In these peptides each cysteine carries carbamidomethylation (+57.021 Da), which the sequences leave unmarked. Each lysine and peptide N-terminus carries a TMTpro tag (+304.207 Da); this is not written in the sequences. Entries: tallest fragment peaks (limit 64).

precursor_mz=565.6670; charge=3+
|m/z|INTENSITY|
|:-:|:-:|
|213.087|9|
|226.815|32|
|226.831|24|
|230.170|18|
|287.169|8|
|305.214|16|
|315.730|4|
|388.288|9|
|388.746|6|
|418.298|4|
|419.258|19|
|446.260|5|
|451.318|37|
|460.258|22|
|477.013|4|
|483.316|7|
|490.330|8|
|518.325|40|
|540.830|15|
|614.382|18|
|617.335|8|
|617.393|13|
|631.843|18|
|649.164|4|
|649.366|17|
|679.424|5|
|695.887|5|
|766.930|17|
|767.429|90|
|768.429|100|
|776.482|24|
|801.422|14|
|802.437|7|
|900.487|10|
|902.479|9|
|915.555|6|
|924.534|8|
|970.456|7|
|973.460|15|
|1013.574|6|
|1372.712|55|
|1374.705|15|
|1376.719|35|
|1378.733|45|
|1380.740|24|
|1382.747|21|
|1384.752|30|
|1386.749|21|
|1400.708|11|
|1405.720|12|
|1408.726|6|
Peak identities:
tag ion	305.214
y4^2	388.746
b1	419.258
y1	451.318
b5^2	460.258
a2	490.330
b2	518.325
b3	649.366
y3	679.424
y4	776.482
b5-17	902.479
y5-17	915.555
Peptide call: NVMNRPDIK [99%]
Mods: only the fixed ones
Intensity explained: 22%
Backbone bonds with an ion: 6 of 8
Organism: Bdellovibrio bacteriovorus
Precursor neutral mass: 1693.979 Da
Order taken from the database: N4-R5, D7-I8

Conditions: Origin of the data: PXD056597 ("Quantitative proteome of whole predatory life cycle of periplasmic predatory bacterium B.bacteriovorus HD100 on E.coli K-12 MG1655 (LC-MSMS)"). Sample origin: Bdellovibrio bacteriovorus HD100. The sample: strain: HD100 and K-12 MG1655; material: cell pellet; genotype: wild type; medium: Ca/HEPES buffer. Digestion of the proteins employed trypsin. Note that the instrument was Orbitrap Fusion Lumos.